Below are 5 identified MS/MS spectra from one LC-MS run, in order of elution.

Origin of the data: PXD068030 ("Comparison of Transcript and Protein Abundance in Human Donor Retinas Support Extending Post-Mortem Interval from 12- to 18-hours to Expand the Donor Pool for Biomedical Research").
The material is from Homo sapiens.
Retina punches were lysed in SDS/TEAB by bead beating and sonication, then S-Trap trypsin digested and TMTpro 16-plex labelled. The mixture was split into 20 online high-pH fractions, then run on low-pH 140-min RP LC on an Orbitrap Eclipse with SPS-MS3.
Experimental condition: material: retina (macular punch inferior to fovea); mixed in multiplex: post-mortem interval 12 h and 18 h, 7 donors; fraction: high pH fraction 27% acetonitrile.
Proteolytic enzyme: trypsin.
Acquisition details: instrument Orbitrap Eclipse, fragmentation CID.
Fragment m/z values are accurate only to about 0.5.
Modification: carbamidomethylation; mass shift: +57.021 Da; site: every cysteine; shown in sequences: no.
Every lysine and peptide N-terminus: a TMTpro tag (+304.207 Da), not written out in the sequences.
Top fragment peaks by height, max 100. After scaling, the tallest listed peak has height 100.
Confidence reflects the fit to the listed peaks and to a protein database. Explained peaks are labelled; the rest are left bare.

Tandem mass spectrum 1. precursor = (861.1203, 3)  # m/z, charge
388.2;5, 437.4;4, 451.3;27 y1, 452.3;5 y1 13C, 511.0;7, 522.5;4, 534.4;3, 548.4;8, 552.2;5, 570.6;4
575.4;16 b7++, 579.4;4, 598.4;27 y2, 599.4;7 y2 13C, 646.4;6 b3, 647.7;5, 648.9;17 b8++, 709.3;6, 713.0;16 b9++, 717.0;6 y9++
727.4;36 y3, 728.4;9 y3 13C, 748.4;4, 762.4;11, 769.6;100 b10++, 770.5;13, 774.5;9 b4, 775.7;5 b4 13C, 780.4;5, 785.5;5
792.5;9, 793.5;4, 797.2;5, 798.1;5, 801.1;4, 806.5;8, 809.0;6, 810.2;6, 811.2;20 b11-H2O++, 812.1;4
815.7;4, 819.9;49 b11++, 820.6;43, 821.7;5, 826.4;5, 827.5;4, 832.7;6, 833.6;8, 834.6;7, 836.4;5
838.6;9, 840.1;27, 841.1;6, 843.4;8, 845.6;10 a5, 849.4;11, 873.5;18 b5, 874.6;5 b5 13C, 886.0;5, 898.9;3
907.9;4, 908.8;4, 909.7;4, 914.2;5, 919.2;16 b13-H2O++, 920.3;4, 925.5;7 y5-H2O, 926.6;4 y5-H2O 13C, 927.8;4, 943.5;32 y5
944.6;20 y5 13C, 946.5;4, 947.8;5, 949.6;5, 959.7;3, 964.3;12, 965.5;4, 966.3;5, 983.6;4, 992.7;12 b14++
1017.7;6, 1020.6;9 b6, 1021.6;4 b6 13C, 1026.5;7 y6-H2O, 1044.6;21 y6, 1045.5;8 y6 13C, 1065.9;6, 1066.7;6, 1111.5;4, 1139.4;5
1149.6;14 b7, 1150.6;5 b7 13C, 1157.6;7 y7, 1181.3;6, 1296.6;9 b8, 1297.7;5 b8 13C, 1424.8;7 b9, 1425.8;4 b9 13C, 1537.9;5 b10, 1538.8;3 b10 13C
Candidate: QNVQVFEFQLTSEEM[Oxidation]K
Est. probability: 0.99
Close rivals: n/a
Mass error: -0.0 ppm

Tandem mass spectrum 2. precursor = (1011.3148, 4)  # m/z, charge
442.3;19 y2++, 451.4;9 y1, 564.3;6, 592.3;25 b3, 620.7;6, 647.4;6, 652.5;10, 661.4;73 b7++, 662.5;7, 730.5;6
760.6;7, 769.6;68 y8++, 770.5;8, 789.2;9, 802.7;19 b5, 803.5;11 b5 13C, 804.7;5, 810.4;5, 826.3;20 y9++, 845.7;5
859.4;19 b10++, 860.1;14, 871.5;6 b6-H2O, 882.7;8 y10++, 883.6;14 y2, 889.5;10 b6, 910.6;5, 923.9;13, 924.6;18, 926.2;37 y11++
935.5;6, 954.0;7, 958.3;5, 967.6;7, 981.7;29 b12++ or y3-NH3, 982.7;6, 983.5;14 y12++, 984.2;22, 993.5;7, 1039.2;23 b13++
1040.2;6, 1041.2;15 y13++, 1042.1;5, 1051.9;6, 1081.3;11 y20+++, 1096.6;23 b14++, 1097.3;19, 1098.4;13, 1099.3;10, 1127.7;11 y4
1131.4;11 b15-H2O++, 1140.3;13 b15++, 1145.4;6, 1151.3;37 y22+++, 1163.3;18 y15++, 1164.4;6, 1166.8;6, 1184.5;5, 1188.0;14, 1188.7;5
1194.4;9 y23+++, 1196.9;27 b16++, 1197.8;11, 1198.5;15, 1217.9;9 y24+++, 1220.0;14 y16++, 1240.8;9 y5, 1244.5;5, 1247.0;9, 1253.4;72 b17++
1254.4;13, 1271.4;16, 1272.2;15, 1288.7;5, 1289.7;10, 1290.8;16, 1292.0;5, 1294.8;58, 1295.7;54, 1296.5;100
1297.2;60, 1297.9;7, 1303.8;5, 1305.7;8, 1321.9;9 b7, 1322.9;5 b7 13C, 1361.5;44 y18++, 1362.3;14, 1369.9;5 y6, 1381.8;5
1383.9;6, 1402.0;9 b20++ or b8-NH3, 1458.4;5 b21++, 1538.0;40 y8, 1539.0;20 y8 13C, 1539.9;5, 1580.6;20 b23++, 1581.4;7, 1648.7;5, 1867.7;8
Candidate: SAEPLSKPWLEDDDSLLPAEIEDKK
Est. probability: 0.99
Close rivals: n/a
Mass error: -0.1 ppm

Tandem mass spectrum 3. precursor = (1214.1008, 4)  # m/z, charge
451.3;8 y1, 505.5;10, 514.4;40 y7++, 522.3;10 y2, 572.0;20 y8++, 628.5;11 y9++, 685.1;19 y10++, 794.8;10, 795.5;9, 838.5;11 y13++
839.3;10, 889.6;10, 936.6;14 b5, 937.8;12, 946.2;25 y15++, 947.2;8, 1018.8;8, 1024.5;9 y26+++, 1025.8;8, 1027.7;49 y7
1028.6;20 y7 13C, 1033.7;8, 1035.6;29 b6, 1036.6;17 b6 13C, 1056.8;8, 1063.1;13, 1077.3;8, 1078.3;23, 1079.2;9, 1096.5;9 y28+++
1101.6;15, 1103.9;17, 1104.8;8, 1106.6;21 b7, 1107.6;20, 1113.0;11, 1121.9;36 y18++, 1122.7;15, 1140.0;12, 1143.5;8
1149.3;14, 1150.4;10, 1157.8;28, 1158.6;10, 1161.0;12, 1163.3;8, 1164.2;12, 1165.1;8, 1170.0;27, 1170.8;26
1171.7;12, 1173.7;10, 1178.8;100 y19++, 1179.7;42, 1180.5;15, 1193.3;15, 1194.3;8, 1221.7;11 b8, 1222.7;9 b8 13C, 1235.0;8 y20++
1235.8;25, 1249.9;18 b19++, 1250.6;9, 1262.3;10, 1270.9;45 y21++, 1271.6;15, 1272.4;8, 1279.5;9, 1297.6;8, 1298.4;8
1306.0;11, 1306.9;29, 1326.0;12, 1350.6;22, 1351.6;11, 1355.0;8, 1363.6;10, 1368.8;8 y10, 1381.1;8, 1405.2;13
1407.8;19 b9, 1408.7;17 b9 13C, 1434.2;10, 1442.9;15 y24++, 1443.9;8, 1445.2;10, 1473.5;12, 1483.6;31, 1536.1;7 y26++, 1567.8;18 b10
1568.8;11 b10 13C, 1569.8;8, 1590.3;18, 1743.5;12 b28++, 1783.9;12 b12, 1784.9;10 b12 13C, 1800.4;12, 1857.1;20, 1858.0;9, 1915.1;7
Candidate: LQQDFVADWCSEGECLAAINSTYNTSGYILDPHTAVAK
Est. probability: 0.99
Close rivals: n/a
Mass error: +2.7 ppm

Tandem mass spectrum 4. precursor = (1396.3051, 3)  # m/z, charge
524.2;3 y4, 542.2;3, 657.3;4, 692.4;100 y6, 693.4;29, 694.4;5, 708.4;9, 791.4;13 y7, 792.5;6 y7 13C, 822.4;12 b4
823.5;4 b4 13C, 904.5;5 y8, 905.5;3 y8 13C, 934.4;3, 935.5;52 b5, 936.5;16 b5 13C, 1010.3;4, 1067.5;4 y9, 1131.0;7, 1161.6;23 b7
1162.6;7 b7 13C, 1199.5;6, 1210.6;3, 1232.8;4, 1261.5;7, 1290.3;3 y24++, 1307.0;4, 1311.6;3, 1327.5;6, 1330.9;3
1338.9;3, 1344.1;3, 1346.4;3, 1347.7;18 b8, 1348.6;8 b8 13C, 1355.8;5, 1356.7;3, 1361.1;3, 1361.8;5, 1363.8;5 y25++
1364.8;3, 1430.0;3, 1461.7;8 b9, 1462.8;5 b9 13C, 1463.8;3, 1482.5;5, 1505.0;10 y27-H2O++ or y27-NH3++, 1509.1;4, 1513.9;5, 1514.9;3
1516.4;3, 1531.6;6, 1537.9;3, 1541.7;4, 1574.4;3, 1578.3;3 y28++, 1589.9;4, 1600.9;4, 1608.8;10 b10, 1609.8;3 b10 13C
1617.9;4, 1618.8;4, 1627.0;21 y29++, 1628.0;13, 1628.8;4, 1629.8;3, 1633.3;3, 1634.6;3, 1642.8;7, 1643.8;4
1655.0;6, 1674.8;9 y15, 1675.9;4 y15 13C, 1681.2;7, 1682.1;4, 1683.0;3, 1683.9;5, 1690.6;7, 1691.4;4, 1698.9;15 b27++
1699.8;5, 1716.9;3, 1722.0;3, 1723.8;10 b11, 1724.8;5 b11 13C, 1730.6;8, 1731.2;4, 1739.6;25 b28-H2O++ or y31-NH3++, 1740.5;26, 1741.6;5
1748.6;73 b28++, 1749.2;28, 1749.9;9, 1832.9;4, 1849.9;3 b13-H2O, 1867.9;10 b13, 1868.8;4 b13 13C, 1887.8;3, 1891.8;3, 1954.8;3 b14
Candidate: CVEELPEWNFDGSSTLQSEGSNSDM[Oxidation]YLVPAAMFR
Est. probability: 0.99
Close rivals: n/a
Mass error: +0.1 ppm

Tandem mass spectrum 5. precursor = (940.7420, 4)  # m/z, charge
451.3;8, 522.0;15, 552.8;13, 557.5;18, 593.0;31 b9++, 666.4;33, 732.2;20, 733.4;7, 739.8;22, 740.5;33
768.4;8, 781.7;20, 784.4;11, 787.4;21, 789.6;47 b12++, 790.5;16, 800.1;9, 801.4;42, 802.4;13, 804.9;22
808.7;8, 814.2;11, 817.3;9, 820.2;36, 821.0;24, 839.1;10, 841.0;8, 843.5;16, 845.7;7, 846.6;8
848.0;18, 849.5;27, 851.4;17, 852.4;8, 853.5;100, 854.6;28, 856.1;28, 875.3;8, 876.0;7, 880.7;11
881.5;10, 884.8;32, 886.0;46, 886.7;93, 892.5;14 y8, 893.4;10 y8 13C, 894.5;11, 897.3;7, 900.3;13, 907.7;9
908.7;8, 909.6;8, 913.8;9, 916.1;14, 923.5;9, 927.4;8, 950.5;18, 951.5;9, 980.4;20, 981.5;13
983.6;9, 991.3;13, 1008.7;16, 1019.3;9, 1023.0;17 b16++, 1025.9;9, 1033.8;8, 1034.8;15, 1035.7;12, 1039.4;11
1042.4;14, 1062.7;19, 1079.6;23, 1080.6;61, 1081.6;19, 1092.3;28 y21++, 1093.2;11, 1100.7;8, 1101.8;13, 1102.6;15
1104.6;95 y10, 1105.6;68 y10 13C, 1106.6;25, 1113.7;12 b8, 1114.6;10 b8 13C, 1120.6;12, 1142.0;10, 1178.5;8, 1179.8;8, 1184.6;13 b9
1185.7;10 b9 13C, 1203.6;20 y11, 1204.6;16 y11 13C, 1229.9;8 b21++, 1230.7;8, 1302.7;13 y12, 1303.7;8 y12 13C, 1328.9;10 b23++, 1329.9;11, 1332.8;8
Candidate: ALQDPNVAAFM[Oxidation]VEPIQGEAGVVVPDPGYLMGVR
Est. probability: 0.90
Close rivals: n/a
Mass error: +1.4 ppm